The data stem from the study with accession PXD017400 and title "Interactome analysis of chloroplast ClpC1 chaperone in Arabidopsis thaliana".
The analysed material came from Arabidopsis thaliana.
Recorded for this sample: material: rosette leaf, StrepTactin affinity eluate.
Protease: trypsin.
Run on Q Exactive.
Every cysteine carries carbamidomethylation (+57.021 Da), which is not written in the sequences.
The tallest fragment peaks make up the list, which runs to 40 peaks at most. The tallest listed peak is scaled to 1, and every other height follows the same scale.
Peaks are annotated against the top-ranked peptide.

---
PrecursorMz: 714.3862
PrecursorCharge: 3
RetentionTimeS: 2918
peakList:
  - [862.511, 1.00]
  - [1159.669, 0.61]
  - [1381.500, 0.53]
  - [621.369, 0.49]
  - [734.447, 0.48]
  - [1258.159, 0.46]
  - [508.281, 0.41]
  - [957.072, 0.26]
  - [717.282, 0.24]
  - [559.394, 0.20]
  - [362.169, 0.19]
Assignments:
508.281: y4
621.369: y5 +L
734.447: y6 +L
862.511: y7 +Q
1159.669: y10 +PSI
362.169: internal-PYT
Call: LGTYWPYTPSIQLLYGLR (0.90)
Backbone bonds with an ion: 5 of 17
Measured neutral mass: 2140.137 Da
Residues whose order the peaks leave open: L1-T8, P9-I11, Y15-R18